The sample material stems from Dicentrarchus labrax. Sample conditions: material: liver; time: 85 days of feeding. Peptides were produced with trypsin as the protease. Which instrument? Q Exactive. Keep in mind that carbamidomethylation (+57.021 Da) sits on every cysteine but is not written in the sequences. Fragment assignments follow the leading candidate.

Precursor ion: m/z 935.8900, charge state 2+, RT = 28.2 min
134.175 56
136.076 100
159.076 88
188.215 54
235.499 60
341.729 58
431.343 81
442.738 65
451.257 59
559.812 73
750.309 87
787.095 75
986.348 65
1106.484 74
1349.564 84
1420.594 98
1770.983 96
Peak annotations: y6 = 750.309; y9 = 1106.484; y11 = 1349.564; y12 = 1420.594; immonium Y = 136.076
Call: YSAEANEEQVDCEQAK
ID confidence: high
Formula: C75H115N21O33S; Monoisotopic mass: 1869.7687 Da; Mass error: -1.7 ppm; Explained intensity: 35%; Bond coverage: 4 of 15; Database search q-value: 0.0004; Protein match: ERO1-like protein alpha (ero1a, A0A8C4HE41); Residues: 107-122; Organism: Dicentrarchus labrax; Observed mass: 1869.765 Da; Order not fixed by the main ion series: Y1-E4, N6-E7, E8-V10, D11-K16